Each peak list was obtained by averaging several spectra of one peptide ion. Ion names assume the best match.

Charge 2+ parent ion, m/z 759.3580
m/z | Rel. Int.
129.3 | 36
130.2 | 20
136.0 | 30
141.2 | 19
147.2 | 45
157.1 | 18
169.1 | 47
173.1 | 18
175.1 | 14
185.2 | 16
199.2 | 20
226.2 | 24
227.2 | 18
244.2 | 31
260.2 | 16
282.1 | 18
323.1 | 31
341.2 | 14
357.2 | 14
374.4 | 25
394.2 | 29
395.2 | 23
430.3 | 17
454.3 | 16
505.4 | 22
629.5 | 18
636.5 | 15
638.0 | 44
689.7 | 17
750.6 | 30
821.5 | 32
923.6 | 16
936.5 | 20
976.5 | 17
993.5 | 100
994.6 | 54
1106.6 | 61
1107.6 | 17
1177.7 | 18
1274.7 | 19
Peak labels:
- 147.2: y1 +K
- 260.2: y2 +L
- 374.4: y3 +N
- 505.4: y4 +M
- 636.5: y5 +M
- 821.5: y7 +AN
- 936.5: y8 +D
- 993.5: y9 +G
- 1106.6: y10 +L
- 1177.7: y11 +A
- 1274.7: y12 +P
- 638.0: y12^2
- 244.2: b2 +EN
- 341.2: b3 +P
- 129.3: y1-H2O
- 976.5: y9-NH3
- 226.2: b2-H2O
- 394.2: b4-H2O
- 750.6: precursor-H2O^2
- 994.6: y9 isotope
- 1107.6: y10 isotope
Possible identities:
1. ENPALGDANMMNLK (0.99)
Modifications: none | Intensity explained: 63% | Order not fixed by the main ion series: E1-N2, A8-N9

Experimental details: Sample organism: Zea mays. Fragmentation = HCD. The fragment scans are low resolution (about ±0.5 m/z).